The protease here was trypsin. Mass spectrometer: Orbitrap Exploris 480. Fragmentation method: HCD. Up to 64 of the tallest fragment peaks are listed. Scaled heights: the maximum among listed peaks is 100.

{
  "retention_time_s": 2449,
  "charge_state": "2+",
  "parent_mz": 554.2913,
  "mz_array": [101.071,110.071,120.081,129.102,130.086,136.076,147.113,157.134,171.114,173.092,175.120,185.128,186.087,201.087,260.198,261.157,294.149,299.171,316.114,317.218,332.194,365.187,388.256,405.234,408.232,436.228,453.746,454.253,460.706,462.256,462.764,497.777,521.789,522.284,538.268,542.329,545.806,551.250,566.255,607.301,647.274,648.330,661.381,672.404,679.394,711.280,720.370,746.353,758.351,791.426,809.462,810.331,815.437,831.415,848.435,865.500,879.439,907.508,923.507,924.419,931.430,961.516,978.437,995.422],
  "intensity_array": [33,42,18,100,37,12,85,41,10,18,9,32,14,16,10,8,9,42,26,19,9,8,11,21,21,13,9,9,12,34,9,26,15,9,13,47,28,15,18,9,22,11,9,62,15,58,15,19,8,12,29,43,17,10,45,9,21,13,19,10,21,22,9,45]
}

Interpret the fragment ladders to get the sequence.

The precursor at m/z 554.2913 with charge 2+ has a neutral mass of 1106.568 Da.

y ladder (C-terminus first), start = water + proton (19.018):
y1 147.113: +128.095 = K
y2 261.157: +114.044 = N
y3 332.194: +71.037 = A
y5 542.329: +210.135 = a gap that may be L/I + P (this step gives no order)
y6 679.394: +137.065 = H
y8 907.508: +228.114 = a gap that may be D + L/I, or E + V (this step gives no order)
Final y -> MH+: 200.07 = a gap that may be A + E (this step gives no order)

Reading from the N-terminal end, the b series starts at a proton (1.007):
b2 201.087: +200.080 = a gap that may be A + E (this step gives no order)
b3 316.114: +115.027 = D
b5 566.255: +250.141 = a gap that may be H + L/I (this step gives no order)

Between the cleavages of b 316.114 and y 679.394, by the precursor mass: 113.07 = L/I

The steps fix <200.080>DLH<210.135>ANK, where a mass stands for residues that they leave open. Mass does not tell L from I, so L stands for either.

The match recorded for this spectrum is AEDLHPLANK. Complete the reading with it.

200.080: AE, 200.080 by calculation
210.135: PL, 210.137 by calculation
Peptide mass: 1106.572 Da (calculated).

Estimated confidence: 0.99
Marked peaks: 110.071 = immonium H | 129.102 = y1-H2O | 130.086 = y1-NH3 | 147.113 = y1 | 173.092 = a2 | 201.087 = b2 | 261.157 = y2 | 316.114 = b3 | 332.194 = y3 | 454.253 = y8++ | 542.329 = y5 | 566.255 = b5 | 679.394 = y6 | 907.508 = y8
Further peaks fit a co-eluting peptide: LANHGNIAGIK, charge 2, m/z 554.32; its peaks: 185.128 = b2 | 260.198 = y2 | 299.171 = b3 | 317.218 = y3 | 388.256 = y4 | 436.228 = b4 | 672.404 = y7 | 809.462 = y8 | 848.435 = b9 | 923.507 = y9 | 961.516 = b10